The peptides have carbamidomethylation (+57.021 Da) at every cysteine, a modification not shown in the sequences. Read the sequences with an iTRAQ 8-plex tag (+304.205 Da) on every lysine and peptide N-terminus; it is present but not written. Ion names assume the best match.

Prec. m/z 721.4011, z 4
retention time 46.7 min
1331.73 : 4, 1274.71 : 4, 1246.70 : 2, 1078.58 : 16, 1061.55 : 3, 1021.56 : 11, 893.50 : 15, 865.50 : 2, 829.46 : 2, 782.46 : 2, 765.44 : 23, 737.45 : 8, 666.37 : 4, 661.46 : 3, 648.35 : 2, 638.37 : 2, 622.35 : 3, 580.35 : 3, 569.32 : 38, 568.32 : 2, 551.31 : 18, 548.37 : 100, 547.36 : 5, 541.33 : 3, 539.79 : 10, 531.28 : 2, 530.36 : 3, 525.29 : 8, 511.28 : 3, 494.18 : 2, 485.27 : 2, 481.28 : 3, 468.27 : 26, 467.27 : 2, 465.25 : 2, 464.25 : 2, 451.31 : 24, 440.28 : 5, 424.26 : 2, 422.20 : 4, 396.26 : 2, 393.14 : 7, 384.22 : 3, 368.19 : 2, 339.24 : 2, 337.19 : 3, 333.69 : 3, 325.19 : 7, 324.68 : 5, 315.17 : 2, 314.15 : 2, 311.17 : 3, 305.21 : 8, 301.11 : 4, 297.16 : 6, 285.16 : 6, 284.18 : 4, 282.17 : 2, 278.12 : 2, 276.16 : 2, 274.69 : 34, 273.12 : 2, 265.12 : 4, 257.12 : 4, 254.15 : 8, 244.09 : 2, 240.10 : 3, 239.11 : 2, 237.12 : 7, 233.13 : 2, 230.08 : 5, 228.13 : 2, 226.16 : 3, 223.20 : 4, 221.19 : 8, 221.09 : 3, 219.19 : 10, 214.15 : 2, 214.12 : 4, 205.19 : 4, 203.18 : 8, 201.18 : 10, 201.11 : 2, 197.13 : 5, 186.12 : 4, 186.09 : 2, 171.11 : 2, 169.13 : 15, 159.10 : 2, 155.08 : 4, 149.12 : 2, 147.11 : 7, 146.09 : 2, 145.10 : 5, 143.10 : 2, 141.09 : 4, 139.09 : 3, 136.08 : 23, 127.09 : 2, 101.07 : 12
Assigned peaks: y1 451.31, y2 548.37, y2 2+ 274.69, y5 2+ 424.26, y7 2+ 481.28, b1 468.27, b2 569.32, b3 666.37, b4 765.44, b5 893.50, b6 1021.56, b7 1078.58, b10 1331.73, y2-H2O 530.36, b2-H2O 551.31, b7-NH3 1061.55, a1 440.28, a2 541.33, a4 737.45, a5 865.50, int GP-CO 127.09, int GP 155.08, int PV-CO 169.13, int GI 171.11, int QG 186.09, int NV-CO 186.12, int PV 197.13, int NV 214.12, int YG 221.09, int VQ 228.13, int GGD 230.08, int TY-CO 237.12, int GDA 244.09, int GPV 254.15, int QQ 257.12, int TY 265.12, int GIN 285.16, int NVT-H2O 297.16, int GGDA 301.11, int GPVG 311.17, int QQG 314.15, int NVT 315.17, int PVQ 325.19, int VGIN 384.22, int YGGD 393.14, imm. Q 101.07, imm. Y 136.08, cleaved tag 305.21
Best candidate: YTPVQQGPVGINVTYGGDAIPK
Reliability: 99%
Competing matches: -
Molecular formula: C117[13C]14H208N32[15N]2O38 | Calculated mass: 2881.5799 Da | Error: -1.6 ppm | Intensity explained: 73% | Backbone bonds with an ion: 12 of 21 | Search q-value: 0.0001 | Precursor neutral mass: 2881.575 Da

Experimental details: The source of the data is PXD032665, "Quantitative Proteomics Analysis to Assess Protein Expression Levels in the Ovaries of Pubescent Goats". The sample under study is from Capra hircus. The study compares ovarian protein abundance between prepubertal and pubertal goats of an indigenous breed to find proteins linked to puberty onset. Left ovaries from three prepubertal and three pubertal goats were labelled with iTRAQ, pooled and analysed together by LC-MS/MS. Sample details: strain: Anhui white goat; material: ovary; itraq mix: prepubertal and pubertal ovaries. The digest was prepared with trypsin. Acquisition instrument: Q Exactive HF.